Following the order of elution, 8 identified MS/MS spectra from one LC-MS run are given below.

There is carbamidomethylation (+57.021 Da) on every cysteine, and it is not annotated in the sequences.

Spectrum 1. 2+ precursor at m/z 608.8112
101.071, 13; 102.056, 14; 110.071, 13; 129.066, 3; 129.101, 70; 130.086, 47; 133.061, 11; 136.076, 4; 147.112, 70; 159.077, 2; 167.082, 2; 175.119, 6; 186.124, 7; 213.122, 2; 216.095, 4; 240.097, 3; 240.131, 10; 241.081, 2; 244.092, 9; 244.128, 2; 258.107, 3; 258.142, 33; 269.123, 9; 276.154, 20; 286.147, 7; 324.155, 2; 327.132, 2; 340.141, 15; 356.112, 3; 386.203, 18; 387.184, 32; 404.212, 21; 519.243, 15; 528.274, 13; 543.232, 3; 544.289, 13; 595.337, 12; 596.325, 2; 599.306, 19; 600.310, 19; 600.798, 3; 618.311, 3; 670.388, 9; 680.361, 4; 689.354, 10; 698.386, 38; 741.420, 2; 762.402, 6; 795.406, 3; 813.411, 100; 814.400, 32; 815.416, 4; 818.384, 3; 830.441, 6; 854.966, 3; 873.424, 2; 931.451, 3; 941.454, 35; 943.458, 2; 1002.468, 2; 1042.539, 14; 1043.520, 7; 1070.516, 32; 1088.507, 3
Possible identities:
* ERIEAVDQEK 0.99
Molecular formula: C50H85N15O20
Identified fragments: y1 at 147.11, y2 at 276.15, y3 at 404.21, y4 at 519.24, y5 at 618.31, y6 at 689.35, y7 at 818.38, y9^2 at 544.29, b2 at 286.15, b4 at 528.27, b5 at 599.31, b6 at 698.39, b7 at 813.41, b8 at 941.45, b9 at 1070.52, y1-H2O at 129.10, y1-NH3 at 130.09, y2-H2O at 258.14, y3-H2O at 386.20, y3-NH3 at 387.18, b2-NH3 at 269.12, b6-H2O at 680.36, b7-H2O at 795.41, a1 at 102.06, a6 at 670.39, prec-NH3^2 at 600.31, int(DQ-CO) at 216.10, int(QE-H2O) at 240.10, int(DQ) at 244.09, int(QE) at 258.11, Q immonium at 101.07

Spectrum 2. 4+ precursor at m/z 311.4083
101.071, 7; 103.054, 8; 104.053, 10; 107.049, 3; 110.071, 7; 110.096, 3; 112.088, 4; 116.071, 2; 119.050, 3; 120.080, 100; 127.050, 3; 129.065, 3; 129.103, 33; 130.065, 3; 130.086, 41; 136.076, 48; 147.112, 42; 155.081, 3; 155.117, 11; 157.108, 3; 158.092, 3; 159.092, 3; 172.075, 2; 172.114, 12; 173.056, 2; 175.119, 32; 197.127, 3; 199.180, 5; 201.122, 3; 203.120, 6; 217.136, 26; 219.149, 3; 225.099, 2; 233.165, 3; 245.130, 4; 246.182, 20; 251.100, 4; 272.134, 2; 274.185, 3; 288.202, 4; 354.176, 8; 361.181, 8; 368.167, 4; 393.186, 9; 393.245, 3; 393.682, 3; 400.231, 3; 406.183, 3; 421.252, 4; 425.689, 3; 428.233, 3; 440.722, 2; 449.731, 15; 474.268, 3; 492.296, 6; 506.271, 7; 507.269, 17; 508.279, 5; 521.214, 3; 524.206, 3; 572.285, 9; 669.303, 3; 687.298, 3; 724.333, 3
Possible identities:
* GDRKDYDFVK 0.99
Molecular formula: C55H83N15O18
Identified fragments: y1 at 147.11, y2 at 246.18, y3 at 393.25, y3^2 at 197.13, y4 at 508.28, y6^2 at 393.68, b2 at 173.06, b5 at 572.29, b6^2 at 368.17, b7^2 at 425.69, y1-H2O at 129.10, y1-NH3 at 130.09, int(DR) at 272.13, int(DRK) at 400.23, R-NH3 immonium at 112.09, F immonium at 120.08, Y immonium at 136.08

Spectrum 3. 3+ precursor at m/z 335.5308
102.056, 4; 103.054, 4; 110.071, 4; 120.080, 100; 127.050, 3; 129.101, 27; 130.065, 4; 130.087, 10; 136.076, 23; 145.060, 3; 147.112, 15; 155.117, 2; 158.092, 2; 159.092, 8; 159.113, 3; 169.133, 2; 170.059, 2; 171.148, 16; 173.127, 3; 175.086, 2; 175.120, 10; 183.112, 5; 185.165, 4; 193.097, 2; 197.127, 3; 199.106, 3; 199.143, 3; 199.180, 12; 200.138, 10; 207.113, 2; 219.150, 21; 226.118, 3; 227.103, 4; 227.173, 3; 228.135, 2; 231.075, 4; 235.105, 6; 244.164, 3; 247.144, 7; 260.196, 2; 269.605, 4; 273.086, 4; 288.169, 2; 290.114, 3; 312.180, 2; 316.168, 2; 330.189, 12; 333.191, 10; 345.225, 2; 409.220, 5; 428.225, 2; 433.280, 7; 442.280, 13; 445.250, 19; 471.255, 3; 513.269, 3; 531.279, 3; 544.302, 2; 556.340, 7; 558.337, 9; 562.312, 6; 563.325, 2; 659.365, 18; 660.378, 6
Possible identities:
* FVVPEGTKK 0.99
Molecular formula: C47H77N11O13
Source protein: DNA-directed RNA polymerases II, IV and V subunit 11 (NRPB11, Q38859)
Identified fragments: y1 at 147.11, y4 at 433.28, y5 at 562.31, y6 at 659.37, y6^2 at 330.19, b2 at 247.14, y1-H2O at 129.10, y1-NH3 at 130.09, y5-H2O at 544.30, a2 at 219.15, int(VP-CO) at 169.13, int(VV-CO) at 171.15, int(VP) at 197.13, int(PE-CO) at 199.11, int(VV) at 199.14, int(PE) at 227.10, int(PEGTK) at 513.27, E immonium at 102.06, F immonium at 120.08

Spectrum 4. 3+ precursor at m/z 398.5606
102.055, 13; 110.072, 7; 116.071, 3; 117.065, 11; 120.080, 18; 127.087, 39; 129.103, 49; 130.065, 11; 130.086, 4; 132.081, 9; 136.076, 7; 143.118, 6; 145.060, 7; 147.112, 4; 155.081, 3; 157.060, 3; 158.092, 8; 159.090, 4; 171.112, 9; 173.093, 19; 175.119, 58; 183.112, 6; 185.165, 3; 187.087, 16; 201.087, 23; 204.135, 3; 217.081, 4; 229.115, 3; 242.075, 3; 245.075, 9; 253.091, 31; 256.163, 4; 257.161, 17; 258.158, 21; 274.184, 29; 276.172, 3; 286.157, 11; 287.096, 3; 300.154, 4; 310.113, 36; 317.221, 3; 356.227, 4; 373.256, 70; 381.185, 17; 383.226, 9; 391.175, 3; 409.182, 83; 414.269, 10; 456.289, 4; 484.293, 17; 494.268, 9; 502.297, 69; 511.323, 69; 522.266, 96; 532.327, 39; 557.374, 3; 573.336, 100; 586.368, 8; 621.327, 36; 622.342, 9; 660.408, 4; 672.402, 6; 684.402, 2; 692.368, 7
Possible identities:
* DHGVLVAEVVR 0.99
Molecular formula: C52H88N16O16
Identified fragments: y1 at 175.12, y2 at 274.18, y3 at 373.26, y4 at 502.30, y5 at 573.34, y6 at 672.40, b2 at 253.09, b3 at 310.11, b4 at 409.18, b5 at 522.27, b6 at 621.33, b7 at 692.37, y1-NH3 at 158.09, y2-NH3 at 257.16, y3-NH3 at 356.23, y4-H2O at 484.29, b4-H2O at 391.18, a4 at 381.19, a5 at 494.27, int(VA-CO) at 143.12, int(VA) at 171.11, int(AE-CO) at 173.09, int(AE) at 201.09, int(EV) at 229.12, int(VAE) at 300.15, E immonium at 102.06, H immonium at 110.07

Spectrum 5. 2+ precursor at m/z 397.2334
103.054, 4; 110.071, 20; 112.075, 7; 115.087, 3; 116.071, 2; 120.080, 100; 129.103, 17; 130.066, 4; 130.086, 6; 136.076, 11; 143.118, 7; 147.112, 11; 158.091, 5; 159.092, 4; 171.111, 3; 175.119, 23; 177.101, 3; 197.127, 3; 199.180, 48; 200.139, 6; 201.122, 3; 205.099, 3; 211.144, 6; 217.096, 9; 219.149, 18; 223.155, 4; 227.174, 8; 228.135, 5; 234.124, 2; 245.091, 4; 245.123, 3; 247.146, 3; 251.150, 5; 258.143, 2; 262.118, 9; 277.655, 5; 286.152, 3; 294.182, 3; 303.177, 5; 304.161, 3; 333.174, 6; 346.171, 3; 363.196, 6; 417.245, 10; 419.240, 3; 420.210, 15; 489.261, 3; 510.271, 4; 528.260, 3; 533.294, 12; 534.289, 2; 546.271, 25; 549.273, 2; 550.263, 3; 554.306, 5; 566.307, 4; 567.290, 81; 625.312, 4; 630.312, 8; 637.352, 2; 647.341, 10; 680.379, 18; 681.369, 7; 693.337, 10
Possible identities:
* LLGFTSR 0.99
Molecular formula: C36H60N10O10
Identified fragments: y1 at 175.12, y3 at 363.20, y4 at 510.27, y5 at 567.29, y6 at 680.38, b2 at 227.17, y1-NH3 at 158.09, y2-NH3 at 245.12, y3-NH3 at 346.17, y5-H2O at 549.27, y5-NH3 at 550.26, a2 at 199.18, int(GF-CO) at 177.10, int(GF) at 205.10, F immonium at 120.08

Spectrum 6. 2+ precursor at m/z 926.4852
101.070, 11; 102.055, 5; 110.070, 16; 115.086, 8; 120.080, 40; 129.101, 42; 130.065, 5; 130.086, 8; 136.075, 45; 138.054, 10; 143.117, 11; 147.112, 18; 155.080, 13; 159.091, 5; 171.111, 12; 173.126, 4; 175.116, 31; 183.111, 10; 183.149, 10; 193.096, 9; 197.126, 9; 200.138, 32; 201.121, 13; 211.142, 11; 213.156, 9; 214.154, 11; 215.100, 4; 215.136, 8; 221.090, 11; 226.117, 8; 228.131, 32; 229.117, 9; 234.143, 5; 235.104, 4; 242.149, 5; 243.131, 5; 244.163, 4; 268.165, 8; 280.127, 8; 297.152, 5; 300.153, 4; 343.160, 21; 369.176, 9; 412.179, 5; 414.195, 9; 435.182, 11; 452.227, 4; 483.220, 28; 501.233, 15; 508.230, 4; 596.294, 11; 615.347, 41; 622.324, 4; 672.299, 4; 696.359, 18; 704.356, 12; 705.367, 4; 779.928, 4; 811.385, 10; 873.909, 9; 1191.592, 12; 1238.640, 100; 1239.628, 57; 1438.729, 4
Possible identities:
* NIDASIPTGTIFGIYNR 0.99
Molecular formula: C83H130N22O26
Identified fragments: y1 at 175.12, y3 at 452.23, y5 at 622.32, y11 at 1238.64, y13 at 1438.73, b2 at 228.13, b3 at 343.16, b4 at 414.20, b5 at 501.23, b5-H2O at 483.22, b6-H2O at 596.29, a2 at 200.14, int(GI-CO) at 143.12, int(GI) at 171.11, int(SI-CO) at 173.13, int(SI-H2O) at 183.11, int(IP-CO) at 183.15, int(TI-H2O) at 197.13, int(SI) at 201.12, int(IP) at 211.14, int(TI) at 215.14, int(ID) at 229.12, int(IDA) at 300.15, F immonium at 120.08, Y immonium at 136.08

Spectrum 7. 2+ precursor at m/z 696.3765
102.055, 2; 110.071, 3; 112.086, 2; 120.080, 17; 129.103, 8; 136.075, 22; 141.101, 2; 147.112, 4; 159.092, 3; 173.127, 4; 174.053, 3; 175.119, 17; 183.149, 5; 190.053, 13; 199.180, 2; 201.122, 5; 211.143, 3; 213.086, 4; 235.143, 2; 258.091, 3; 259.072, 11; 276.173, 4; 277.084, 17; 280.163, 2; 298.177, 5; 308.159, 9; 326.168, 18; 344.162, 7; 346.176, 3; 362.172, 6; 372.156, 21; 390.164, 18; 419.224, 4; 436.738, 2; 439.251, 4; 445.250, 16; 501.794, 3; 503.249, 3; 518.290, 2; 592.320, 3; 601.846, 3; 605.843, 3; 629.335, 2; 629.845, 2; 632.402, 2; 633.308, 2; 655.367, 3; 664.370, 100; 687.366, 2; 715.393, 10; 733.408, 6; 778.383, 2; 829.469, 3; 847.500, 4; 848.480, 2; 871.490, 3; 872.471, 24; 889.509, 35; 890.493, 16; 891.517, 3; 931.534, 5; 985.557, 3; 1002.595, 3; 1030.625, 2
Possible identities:
* (ac)-M(ox)SLIPSIFGGRR 0.99
Molecular formula: C61H102N18O17S
Identified fragments: y1 at 175.12, y5 at 592.32, y8 at 889.51, y8^2 at 445.25, y9 at 1002.60, y9^2 at 501.79, y11^2 at 601.85, b1 at 190.05, b2 at 277.08, b3 at 390.16, b4 at 503.25, y8-H2O at 871.49, y8-NH3 at 872.47, y8-NH3^2 at 436.74, y9-NH3 at 985.56, b2-CH4SO at 213.09, b2-H2O at 259.07, b3-CH4SO at 326.17, b3-H2O at 372.16, b4-CH4SO at 439.25, a3 at 362.17, prec-H2O^2 at 687.37, int(SL-CO) at 173.13, int(IP-CO) at 183.15, int(SL) at 201.12, int(IP) at 211.14, int(IPS-H2O) at 280.16, int(IPS) at 298.18, R-NH3 immonium at 112.09, F immonium at 120.08

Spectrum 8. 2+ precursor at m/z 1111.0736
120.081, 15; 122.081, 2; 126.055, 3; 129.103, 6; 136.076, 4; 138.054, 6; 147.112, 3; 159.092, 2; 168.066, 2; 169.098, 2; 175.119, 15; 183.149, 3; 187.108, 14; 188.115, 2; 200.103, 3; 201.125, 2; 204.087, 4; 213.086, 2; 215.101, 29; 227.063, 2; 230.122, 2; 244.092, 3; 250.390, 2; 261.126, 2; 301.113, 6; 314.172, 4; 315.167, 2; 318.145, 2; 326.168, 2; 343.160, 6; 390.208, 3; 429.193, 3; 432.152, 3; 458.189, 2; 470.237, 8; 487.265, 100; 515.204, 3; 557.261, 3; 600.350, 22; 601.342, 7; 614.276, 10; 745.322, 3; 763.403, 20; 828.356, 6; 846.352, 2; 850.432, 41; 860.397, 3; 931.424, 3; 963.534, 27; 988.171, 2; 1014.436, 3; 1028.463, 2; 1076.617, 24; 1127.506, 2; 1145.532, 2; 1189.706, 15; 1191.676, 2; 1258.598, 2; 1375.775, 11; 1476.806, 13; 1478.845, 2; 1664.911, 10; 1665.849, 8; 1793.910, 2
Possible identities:
* DVVDQGMTWLLLSYLPSQR 0.99
Molecular formula: C100H157N25O30S
Source protein: DnaJ protein ERDJ3A (ERDJ3A, Q9SR96)
Identified fragments: y1 at 175.12, y3 at 390.21, y4 at 487.27, y5 at 600.35, y6 at 763.40, y7 at 850.43, y8 at 963.53, y9 at 1076.62, y10 at 1189.71, y11 at 1375.78, y12 at 1476.81, y14 at 1664.91, b2 at 215.10, b3 at 314.17, b4 at 429.19, b5 at 557.26, b6 at 614.28, b7 at 745.32, b8 at 846.35, b10 at 1145.53, b11 at 1258.60, y4-NH3 at 470.24, b8-H2O at 828.36, b9-H2O at 1014.44, b10-H2O at 1127.51, a2 at 187.11, int(LS) at 201.13, int(DQ) at 244.09, int(DQG) at 301.11, int(VDQ) at 343.16, int(DQGM) at 432.15, Y immonium at 136.08, W immonium at 159.09

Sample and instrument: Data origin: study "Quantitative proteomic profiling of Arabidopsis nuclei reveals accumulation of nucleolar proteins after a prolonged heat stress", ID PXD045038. Sampled organism(s): Arabidopsis thaliana. The study asks how heat stress changes the nuclear proteome of Arabidopsis seedlings. Nuclei were isolated from 15-day-old Col-0 seedlings at 22 °C, after 37 °C for 4 h or 24 h, and after 24 h recovery at 22 °C, with three biological replicates each, and analysed by label-free quantification. Conditions of this sample: strain: Col-0; material: seedling nuclei; time: 15-day-old seedlings; medium: MS medium with 1% sucrose; extract: nuclear protein extract. The proteins underwent trypsin digestion. Data acquired on Q Exactive Plus.